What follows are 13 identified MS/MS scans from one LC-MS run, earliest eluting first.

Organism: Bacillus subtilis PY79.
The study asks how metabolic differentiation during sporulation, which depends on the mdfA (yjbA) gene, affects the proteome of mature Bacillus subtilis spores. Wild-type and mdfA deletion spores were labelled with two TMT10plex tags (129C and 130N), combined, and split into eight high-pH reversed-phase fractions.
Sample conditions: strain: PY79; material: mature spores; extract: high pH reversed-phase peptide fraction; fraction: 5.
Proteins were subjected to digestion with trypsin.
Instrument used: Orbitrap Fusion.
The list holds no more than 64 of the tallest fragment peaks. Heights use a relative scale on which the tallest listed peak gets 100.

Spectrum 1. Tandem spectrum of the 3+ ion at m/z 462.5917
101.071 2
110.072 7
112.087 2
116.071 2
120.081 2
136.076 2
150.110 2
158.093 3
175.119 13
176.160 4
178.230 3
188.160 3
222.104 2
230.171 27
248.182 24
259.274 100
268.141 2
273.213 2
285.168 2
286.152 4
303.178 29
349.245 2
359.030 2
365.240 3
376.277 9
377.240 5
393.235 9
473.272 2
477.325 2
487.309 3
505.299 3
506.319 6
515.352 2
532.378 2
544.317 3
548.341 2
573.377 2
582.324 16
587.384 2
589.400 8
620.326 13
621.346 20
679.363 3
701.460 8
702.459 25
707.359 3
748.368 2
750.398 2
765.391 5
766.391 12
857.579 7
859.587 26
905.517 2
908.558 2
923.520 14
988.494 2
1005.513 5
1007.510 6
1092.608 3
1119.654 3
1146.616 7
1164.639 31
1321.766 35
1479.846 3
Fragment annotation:
- y(1), 175.119
- y(2), 532.378
- b(1), 377.240
- b(2), 505.299
- b(3), 620.326
- b(4), 707.359
- y(1)-NH3, 158.093
- y(2)-NH3, 515.352
- a(1), 349.245
- a(4), 679.363
- imm Q, 101.071
- imm R-NH3, 112.087
- imm F, 120.081
- whole tag, 230.171
Proposed sequence: [TMT6plex]-FQDSM[Oxidation]K[TMT6plex]R, probability 0.90
Chemical formula: C54[13C]8H102N14[15N]2O17S | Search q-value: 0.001 | Organism: Bacillus subtilis | Residues whose order the peaks leave open: none

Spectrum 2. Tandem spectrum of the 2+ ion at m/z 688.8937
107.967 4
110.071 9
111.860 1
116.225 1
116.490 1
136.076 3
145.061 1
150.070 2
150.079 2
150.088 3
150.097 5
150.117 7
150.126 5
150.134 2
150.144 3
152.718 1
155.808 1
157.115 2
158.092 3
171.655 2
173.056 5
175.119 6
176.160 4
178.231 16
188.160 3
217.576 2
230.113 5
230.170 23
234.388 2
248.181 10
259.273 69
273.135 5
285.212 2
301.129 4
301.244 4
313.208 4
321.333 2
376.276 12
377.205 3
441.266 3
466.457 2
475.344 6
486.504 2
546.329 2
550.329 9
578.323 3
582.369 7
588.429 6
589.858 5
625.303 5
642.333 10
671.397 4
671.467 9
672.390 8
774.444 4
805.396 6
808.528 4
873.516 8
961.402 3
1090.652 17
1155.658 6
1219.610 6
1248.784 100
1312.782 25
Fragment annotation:
- y(1), 376.276
- y(2), 475.344
- y(3), 588.429
- b(1), 377.205
- y(4)-CH4SO, 671.467
- y(5)-CH4SO, 808.528
- b(2)-CH4SO, 441.266
- b(3)-CH4SO, 578.323
- b(3)-NH3, 625.303
- imm H, 110.071
- whole tag, 230.170
Proposed sequence: [TMT6plex]-M[Oxidation]QHM[Oxidation]LVK[TMT6plex], probability 0.90
Chemical formula: C54[13C]8H107N13[15N]2O15S2 | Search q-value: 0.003 | Organism: Bacillus subtilis | Residues whose order the peaks leave open: Q2-M4

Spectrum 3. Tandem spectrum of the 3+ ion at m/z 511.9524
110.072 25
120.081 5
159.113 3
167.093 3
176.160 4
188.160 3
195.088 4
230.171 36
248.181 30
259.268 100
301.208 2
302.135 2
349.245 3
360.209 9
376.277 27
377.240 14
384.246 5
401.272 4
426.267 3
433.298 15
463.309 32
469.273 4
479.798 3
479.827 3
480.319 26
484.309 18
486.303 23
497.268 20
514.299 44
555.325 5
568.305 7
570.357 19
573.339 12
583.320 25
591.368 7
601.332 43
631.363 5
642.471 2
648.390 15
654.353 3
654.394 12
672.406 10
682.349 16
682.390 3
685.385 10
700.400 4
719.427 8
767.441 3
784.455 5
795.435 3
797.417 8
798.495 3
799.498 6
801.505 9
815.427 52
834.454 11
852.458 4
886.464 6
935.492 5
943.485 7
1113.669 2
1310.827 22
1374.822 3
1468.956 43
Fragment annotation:
- y(1), 376.277
- y(2), 463.309
- y(3), 591.368
- y(4), 648.390
- y(5), 719.427
- y(6), 834.454
- b(1), 377.240
- b(2), 514.299
- b(3), 601.332
- b(4), 700.400
- b(5), 815.427
- b(6), 886.464
- b(7), 943.485
- y(4)-NH3, 631.363
- b(3)-H2O, 583.320
- b(4)-H2O, 682.390
- b(5)-H2O, 797.417
- a(1), 349.245
- a(2), 486.303
- a(3), 573.339
- a(4), 672.406
- SVD internal, 302.135
- imm H, 110.072
- imm F, 120.081
- whole tag, 230.171
Proposed sequence: [TMT6plex]-FHSVDAGQSK[TMT6plex], probability 0.99
Chemical formula: C62[13C]8H110N16[15N]2O20 | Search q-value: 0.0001 | Organism: Bacillus subtilis | Residues whose order the peaks leave open: none

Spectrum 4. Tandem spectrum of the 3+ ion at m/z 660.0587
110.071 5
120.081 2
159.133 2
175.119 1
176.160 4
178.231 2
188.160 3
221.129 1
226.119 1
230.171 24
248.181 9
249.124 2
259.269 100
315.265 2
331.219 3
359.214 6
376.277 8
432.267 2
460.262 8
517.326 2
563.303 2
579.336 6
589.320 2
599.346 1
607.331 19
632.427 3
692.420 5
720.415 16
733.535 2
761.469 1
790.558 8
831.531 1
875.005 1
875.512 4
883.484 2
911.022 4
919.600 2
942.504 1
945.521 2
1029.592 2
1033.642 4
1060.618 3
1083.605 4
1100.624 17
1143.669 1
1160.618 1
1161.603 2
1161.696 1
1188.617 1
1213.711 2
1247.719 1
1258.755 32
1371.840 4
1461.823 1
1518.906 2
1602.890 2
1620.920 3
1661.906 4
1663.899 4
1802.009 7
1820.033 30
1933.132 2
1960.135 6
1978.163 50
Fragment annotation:
- y(1), 376.277
- y(2), 733.535
- y(3), 790.558
- y(4), 919.600
- y(5), 1033.642
- y(5) 2+, 517.326
- y(6), 1161.696
- y(7), 1258.755
- y(8), 1371.840
- y(9), 1518.906
- b(1), 359.214
- b(2), 460.262
- b(3), 607.331
- b(4), 720.415
- b(6), 945.521
- b(8), 1188.617
- b(10), 1602.890
- b(3)-H2O, 589.320
- a(1), 331.219
- a(2), 432.267
- a(3), 579.336
- a(4), 692.420
- a(8), 1160.618
- precursor, 1978.163
- PQNEGK[TMT6plex] internal, 883.484
- imm F, 120.081
- whole tag, 230.171
Proposed sequence: [TMT6plex]-ETFLPQNEGK[TMT6plex]K[TMT6plex], probability 0.99
Chemical formula: C81[13C]12H151N18[15N]3O25 | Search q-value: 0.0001 | Organism: Bacillus subtilis | Residues whose order the peaks leave open: none

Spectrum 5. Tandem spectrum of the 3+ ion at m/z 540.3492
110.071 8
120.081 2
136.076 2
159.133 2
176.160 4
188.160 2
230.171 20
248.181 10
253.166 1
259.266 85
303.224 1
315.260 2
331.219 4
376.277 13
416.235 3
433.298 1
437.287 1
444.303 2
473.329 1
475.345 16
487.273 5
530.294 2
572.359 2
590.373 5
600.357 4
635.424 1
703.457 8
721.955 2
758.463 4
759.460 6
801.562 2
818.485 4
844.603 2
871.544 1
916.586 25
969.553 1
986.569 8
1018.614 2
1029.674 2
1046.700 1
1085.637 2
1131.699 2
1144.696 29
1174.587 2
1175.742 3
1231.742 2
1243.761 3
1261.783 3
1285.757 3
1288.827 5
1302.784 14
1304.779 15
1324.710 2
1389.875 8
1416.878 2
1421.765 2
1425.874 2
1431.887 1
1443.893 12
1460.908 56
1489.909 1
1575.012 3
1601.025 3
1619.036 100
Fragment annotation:
- y(1), 376.277
- y(2), 475.345
- y(3), 590.373
- y(4), 703.457
- y(5), 818.485
- y(6), 1175.742
- y(7), 1288.827
- b(1), 331.219
- b(2), 444.303
- b(3), 801.562
- b(4), 916.586
- b(5), 1029.674
- b(6), 1144.696
- b(7), 1243.761
- y(3)-H2O, 572.359
- a(1), 303.224
- precursor, 1619.036
- whole tag, 230.171
Proposed sequence: [TMT6plex]-TLK[TMT6plex]DIDVK[TMT6plex], probability 0.99
Chemical formula: C65[13C]12H134N13[15N]3O20 | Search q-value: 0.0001 | Organism: Bacillus subtilis | Residues whose order the peaks leave open: none

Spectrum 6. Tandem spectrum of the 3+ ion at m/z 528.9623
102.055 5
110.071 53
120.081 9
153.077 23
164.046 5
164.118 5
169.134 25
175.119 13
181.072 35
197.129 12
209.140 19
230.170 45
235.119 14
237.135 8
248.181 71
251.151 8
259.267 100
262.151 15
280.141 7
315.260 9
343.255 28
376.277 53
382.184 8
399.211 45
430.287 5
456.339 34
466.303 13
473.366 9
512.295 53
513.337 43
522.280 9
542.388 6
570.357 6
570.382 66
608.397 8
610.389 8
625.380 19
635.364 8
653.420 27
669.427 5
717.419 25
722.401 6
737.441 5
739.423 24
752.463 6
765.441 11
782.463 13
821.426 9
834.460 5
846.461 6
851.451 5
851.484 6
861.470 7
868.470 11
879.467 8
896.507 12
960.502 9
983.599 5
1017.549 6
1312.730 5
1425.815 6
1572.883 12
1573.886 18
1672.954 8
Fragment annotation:
- y(1), 175.119
- y(2), 262.151
- y(3), 399.211
- y(4), 512.295
- y(5), 625.380
- y(6), 739.423
- y(7), 868.470
- b(1), 343.255
- b(2), 456.339
- b(3), 570.382
- b(4), 717.419
- b(5), 846.461
- b(6), 960.502
- y(3)-NH3, 382.184
- y(6)-NH3, 722.401
- b(4)-CH4SO, 653.420
- b(5)-CH4SO, 782.463
- b(6)-CH4SO, 896.507
- a(1), 315.260
- a(3), 542.388
- imm E, 102.055
- imm H, 110.071
- whole tag, 230.170
Proposed sequence: [TMT6plex]-LLNM[Oxidation]ENILHSR, probability 0.99
Chemical formula: C65[13C]4H118N19[15N]O20S | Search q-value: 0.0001 | Organism: Bacillus subtilis | Residues whose order the peaks leave open: none

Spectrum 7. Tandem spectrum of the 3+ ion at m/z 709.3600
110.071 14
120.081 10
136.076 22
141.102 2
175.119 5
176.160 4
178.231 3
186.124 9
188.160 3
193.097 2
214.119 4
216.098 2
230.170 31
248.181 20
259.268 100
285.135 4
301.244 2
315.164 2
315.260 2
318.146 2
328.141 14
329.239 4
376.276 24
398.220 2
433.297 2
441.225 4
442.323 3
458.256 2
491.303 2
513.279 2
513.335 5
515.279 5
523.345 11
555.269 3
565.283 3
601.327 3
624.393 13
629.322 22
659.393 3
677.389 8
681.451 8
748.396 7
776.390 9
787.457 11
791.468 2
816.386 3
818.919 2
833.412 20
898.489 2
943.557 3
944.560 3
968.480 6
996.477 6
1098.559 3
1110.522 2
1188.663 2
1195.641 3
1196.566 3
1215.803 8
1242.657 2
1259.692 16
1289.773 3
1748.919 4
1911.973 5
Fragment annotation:
- y(1), 376.276
- y(2), 523.345
- y(3), 624.393
- y(4), 787.457
- b(4), 458.256
- b(5), 515.279
- b(6), 629.322
- b(7), 776.390
- b(8), 833.412
- b(9), 996.477
- b(10), 1110.522
- y(5)-NH3, 898.489
- b(8)-NH3, 816.386
- a(6), 601.327
- a(7), 748.396
- a(9), 968.480
- imm F, 120.081
- imm Y, 136.076
- whole tag, 230.170
Proposed sequence: [TMT6plex]-GGGGGNFGYNTQYTFK[TMT6plex], probability 0.99
Chemical formula: C91[13C]8H142N22[15N]2O28 | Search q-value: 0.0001 | Organism: Bacillus subtilis | Residues whose order the peaks leave open: G1-G4, T11-Q12

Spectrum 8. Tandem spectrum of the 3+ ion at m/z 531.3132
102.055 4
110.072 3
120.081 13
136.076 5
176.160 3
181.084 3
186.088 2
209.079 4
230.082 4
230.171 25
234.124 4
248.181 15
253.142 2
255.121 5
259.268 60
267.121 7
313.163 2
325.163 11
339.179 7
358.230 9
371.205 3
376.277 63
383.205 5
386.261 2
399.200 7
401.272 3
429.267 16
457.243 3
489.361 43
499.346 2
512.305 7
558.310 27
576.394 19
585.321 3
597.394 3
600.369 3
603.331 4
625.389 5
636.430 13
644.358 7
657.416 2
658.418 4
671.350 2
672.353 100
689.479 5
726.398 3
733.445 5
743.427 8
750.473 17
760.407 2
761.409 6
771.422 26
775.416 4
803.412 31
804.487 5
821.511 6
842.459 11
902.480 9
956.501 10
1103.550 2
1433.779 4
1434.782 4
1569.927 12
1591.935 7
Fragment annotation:
- y(1), 376.277
- y(2), 489.361
- y(3), 636.430
- y(4), 750.473
- y(5), 821.511
- b(1), 358.230
- b(2), 429.267
- b(3), 558.310
- b(4), 672.353
- b(5), 771.422
- b(6), 842.459
- b(7), 956.501
- y(4)-NH3, 733.445
- y(5)-NH3, 804.487
- a(2), 401.272
- a(4), 644.358
- a(5), 743.427
- precursor, 1591.935
- AN internal, 186.088
- NVAN internal, 399.200
- imm E, 102.055
- imm F, 120.081
- whole tag, 230.171
Proposed sequence: [TMT6plex]-QAENVANFLK[TMT6plex], probability 0.99
Chemical formula: C66[13C]8H120N16[15N]2O20 | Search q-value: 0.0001 | Organism: Bacillus subtilis | Residues whose order the peaks leave open: none

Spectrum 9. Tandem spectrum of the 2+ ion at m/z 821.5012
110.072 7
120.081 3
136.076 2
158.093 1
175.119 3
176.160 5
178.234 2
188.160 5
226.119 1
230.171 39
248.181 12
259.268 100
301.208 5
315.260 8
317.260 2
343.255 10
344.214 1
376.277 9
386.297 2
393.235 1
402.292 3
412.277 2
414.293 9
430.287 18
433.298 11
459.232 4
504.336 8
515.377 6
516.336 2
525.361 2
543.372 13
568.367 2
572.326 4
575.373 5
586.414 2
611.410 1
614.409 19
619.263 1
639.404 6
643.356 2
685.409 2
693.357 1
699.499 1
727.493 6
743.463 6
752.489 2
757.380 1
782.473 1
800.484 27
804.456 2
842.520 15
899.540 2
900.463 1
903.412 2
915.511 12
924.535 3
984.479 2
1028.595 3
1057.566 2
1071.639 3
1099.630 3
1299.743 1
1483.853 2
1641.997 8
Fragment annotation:
- y(1), 376.277
- y(2), 433.298
- y(3), 504.336
- y(4), 575.373
- y(6), 743.463
- y(7), 800.484
- y(8), 915.511
- y(9), 1028.595
- y(10), 1099.630
- y(12), 1299.743
- b(1), 343.255
- b(2), 430.287
- b(3), 543.372
- b(4), 614.409
- b(5), 727.493
- b(6), 842.520
- b(7), 899.540
- b(2)-H2O, 412.277
- b(3)-H2O, 525.361
- a(1), 315.260
- a(2), 402.292
- a(3), 515.377
- a(4), 586.414
- a(5), 699.499
- precursor, 1641.997
- GPA internal, 226.119
- whole tag, 230.171
Proposed sequence: [TMT6plex]-LSIAIDGPAAAGK[TMT6plex], probability 0.99
Chemical formula: C68[13C]8H130N16[15N]2O21 | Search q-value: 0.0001 | Organism: Bacillus subtilis | Residues whose order the peaks leave open: P8-A9

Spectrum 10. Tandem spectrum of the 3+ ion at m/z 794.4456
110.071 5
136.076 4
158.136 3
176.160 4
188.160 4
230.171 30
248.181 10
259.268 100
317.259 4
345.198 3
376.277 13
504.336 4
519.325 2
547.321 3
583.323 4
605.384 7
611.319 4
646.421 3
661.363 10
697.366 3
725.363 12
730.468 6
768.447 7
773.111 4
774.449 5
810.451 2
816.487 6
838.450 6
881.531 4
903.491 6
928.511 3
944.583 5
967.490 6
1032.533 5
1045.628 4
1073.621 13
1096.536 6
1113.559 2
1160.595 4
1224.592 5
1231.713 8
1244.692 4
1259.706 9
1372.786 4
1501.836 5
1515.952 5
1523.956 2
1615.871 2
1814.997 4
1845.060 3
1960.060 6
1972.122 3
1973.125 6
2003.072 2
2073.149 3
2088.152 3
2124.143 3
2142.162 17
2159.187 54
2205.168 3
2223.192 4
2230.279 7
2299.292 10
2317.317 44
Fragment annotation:
- y(1), 376.277
- y(3), 646.421
- b(1), 345.198
- b(4), 944.583
- b(5), 1073.621
- b(6), 1259.706
- b(7), 1372.786
- b(8), 1501.836
- y(5)-CH4SO, 816.487
- y(8)-CH4SO, 1244.692
- y(11)-CH4SO, 1615.871
- y(12)-CH4SO, 1973.125
- a(5), 1045.628
- a(6), 1231.713
- precursor-CH4SO 3+, 773.111
- whole tag, 230.171
Proposed sequence: [TMT6plex]-DK[TMT6plex]LEEWIEM[Oxidation]SNRK[TMT6plex], probability 0.90
Chemical formula: C96[13C]12H176N23[15N]3O31S | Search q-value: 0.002 | Organism: Bacillus subtilis | Residues whose order the peaks leave open: K2-E4, M9-S10, N11-R12
Likely interfering peptide: [TMT6plex]-M[Oxidation]PHNLEEQFEIYTQK[TMT6plex], 3+, precursor 794.41. Ions: y(2) 504.336, y(3) 605.384, b(3) 611.319, b(4) 725.363, y(4) 768.447, b(5) 838.450, y(5) 881.531, b(6) 967.490, b(7) 1096.536, b(8) 1224.592

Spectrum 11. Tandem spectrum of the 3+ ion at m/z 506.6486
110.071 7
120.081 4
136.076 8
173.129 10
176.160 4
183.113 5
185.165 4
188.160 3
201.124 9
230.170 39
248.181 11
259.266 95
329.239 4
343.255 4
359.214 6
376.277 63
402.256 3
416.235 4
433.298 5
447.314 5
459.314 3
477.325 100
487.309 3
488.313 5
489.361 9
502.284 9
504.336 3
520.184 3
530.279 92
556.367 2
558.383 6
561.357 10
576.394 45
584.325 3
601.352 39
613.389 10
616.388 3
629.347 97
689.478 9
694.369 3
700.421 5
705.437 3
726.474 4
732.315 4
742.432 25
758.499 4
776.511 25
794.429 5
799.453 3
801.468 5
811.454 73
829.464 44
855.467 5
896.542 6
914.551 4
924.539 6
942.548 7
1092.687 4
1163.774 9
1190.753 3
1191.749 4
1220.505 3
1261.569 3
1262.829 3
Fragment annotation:
- y(1), 376.277
- y(2), 477.325
- y(3), 576.394
- y(4), 689.478
- y(5), 776.511
- b(1), 359.214
- b(2), 416.235
- b(3), 530.279
- b(4), 629.347
- b(5), 742.432
- b(6), 829.464
- b(7), 942.548
- y(2)-H2O, 459.314
- y(3)-H2O, 558.383
- y(5)-H2O, 758.499
- b(6)-H2O, 811.454
- b(7)-H2O, 924.539
- a(3), 502.284
- a(4), 601.352
- a(6), 801.468
- a(7), 914.551
- LS-CO internal, 173.129
- LS-H2O internal, 183.113
- LS internal, 201.124
- whole tag, 230.170
Proposed sequence: [TMT6plex]-EGNVLSLVTK[TMT6plex], probability 0.99
Chemical formula: C62[13C]8H122N14[15N]2O20 | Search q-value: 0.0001 | Organism: Bacillus subtilis | Residues whose order the peaks leave open: none

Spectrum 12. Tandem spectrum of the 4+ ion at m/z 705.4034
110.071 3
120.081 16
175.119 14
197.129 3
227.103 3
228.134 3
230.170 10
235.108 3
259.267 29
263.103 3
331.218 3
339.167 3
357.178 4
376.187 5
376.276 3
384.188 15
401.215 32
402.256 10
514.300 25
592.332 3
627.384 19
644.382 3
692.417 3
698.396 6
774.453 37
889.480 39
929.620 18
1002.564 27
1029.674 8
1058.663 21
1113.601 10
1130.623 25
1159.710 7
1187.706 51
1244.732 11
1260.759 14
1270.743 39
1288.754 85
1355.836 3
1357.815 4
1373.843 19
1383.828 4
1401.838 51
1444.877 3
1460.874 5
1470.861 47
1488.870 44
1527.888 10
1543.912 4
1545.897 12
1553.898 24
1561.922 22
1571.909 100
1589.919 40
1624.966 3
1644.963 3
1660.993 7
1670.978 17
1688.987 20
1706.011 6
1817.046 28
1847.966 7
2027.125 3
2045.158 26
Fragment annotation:
- y(1), 175.119
- y(3), 401.215
- y(4), 514.300
- y(5), 627.384
- y(6), 774.453
- y(7), 889.480
- y(8), 1002.564
- y(9), 1130.623
- b(1), 331.218
- b(2), 402.256
- b(5), 929.620
- b(6), 1058.663
- b(7), 1187.706
- b(8), 1288.754
- b(9), 1401.838
- b(10), 1488.870
- b(11), 1589.919
- b(12), 1688.987
- b(13), 1817.046
- b(15), 2045.158
- y(3)-NH3, 384.188
- y(9)-NH3, 1113.601
- b(8)-H2O, 1270.743
- b(9)-H2O, 1383.828
- b(9)-H2O 2+, 692.417
- b(10)-H2O, 1470.861
- b(11)-H2O, 1571.909
- b(12)-H2O, 1670.978
- a(7), 1159.710
- a(8), 1260.759
- a(9), 1373.843
- a(10), 1460.874
- a(11), 1561.922
- a(12), 1660.993
- PE internal, 227.103
- VQ internal, 228.134
- DF-CO internal, 235.108
- DF internal, 263.103
- QLD internal, 357.178
- LDF internal, 376.187
- imm F, 120.081
- whole tag, 230.170
Proposed sequence: [TMT6plex]-TAIGK[TMT6plex]EETLSTVQLDFLLPER, probability 0.99
Chemical formula: C121[13C]8H214N28[15N]2O39 | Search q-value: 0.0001 | Organism: Bacillus subtilis | Residues whose order the peaks leave open: I3-K5, P19-E20

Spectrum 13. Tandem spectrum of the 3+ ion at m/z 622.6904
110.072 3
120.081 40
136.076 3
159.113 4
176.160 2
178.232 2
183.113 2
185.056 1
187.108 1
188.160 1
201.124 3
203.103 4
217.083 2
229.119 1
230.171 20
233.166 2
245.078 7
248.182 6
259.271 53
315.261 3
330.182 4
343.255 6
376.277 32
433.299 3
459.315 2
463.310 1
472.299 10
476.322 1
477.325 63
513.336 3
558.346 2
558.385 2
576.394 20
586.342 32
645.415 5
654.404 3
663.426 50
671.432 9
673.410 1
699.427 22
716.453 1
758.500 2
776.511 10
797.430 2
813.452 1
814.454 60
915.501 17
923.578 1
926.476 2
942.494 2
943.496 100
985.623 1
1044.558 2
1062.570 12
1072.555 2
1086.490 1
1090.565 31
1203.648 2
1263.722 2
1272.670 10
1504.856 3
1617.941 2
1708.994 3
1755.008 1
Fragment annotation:
- y(1), 376.277
- y(2), 477.325
- y(3), 576.394
- y(4), 663.426
- y(5), 776.511
- y(6), 923.578
- b(1), 343.255
- b(2), 472.299
- b(3), 586.342
- b(4), 699.427
- b(5), 814.454
- b(6), 943.496
- b(7), 1090.565
- b(8), 1203.648
- y(2)-H2O, 459.315
- y(3)-H2O, 558.385
- y(4)-H2O, 645.415
- y(5)-H2O, 758.500
- b(5)-NH3, 797.430
- b(6)-NH3, 926.476
- b(7)-H2O, 1072.555
- b(9)-H2O, 1272.670
- a(1), 315.261
- a(3), 558.346
- a(4), 671.432
- a(6), 915.501
- a(7), 1062.570
- SV-CO internal, 159.113
- LS-H2O internal, 183.113
- SV internal, 187.108
- LS internal, 201.124
- DE-CO internal, 217.083
- ID internal, 229.119
- DE internal, 245.078
- imm F, 120.081
- whole tag, 230.171
Proposed sequence: [TMT6plex]-LENIDEFLSVTK[TMT6plex], probability 0.99
Chemical formula: C79[13C]8H142N16[15N]2O26 | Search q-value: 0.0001 | Organism: Bacillus subtilis | Residues whose order the peaks leave open: none